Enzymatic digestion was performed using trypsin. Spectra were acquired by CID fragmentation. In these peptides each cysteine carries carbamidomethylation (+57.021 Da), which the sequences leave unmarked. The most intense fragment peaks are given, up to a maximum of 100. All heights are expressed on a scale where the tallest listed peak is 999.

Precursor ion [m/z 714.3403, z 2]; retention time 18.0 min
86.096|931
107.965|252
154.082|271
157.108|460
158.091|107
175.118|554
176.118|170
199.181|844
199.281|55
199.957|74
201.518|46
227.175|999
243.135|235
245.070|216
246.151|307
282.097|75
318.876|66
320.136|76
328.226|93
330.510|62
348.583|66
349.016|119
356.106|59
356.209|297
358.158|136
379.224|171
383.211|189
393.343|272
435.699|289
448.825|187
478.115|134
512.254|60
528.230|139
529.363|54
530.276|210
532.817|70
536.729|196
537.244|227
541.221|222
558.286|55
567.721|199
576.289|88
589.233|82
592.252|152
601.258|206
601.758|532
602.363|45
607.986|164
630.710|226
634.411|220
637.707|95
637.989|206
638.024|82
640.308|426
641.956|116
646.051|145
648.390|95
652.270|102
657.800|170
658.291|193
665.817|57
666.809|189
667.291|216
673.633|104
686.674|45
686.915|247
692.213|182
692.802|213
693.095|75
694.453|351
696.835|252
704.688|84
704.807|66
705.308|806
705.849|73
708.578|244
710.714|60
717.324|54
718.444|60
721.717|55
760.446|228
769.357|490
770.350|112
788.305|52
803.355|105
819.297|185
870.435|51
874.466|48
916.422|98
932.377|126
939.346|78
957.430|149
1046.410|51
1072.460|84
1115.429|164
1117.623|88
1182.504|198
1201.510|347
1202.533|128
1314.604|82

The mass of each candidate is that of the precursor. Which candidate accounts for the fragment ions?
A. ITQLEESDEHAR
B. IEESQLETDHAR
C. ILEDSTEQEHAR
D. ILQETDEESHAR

Answer: C
How many b and y ions does each candidate match? 6 for A, 5 for B, 16 for C and 7 for D.

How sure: almost certain, 99%
Peak assignments: 227.18 = b(2), 86.10 = Imm-L/I, 199.18 = a(2), 175.12 = y(1), 769.36 = y(6), 157.11 = y(1)-18, 640.31 = y(5), 1201.51 = y(10), 435.70 = y(7)^2, 530.28 = a(5), 601.26 = y(10)^2, 536.73 = y(9)^2, 383.21 = y(3), 657.80 = y(11)^2, 592.25 = y(10)-18^2, 957.43 = y(8), 528.23 = y(9)-17^2, 358.16 = int. LED, 770.35 = b(7)-18, 158.09 = y(1)-17, 916.42 = b(8), 328.23 = a(3), 1072.46 = y(9), 1314.60 = y(11), 512.25 = y(4), 558.29 = b(5)